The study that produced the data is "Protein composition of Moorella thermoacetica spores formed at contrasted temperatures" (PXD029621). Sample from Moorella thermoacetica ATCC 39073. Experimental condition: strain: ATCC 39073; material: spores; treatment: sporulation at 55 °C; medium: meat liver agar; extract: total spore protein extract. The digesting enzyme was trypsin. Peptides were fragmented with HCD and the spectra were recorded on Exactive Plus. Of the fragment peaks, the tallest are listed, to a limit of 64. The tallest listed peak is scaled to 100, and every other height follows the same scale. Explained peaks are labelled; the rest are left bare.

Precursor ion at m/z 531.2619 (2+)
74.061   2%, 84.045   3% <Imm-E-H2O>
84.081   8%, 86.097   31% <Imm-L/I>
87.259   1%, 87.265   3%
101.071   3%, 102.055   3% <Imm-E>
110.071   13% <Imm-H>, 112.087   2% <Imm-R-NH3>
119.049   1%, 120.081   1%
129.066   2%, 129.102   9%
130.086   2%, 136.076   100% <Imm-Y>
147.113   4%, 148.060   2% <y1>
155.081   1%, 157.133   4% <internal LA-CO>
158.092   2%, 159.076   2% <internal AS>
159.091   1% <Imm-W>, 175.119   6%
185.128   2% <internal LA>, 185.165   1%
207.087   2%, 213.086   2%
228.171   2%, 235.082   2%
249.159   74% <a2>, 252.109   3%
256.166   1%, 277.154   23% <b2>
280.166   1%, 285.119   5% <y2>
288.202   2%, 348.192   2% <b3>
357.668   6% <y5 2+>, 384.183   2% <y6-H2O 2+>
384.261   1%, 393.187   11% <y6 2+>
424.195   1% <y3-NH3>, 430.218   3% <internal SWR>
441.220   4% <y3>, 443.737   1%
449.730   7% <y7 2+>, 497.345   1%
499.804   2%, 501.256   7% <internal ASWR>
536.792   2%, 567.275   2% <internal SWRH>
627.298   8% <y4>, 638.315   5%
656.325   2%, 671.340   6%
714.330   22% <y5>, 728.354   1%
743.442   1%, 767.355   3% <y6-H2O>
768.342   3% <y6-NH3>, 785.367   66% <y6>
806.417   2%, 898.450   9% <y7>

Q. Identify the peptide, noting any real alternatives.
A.
* YLASWRHE, 99%

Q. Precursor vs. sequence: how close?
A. The calculated value is m/z 531.2618, and the resulting error is +0.2 ppm.

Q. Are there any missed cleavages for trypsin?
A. Total missed: 1 (after R6).

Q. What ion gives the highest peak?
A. The ion Imm-Y accounts for m/z 136.076: the immonium ion of tyrosine.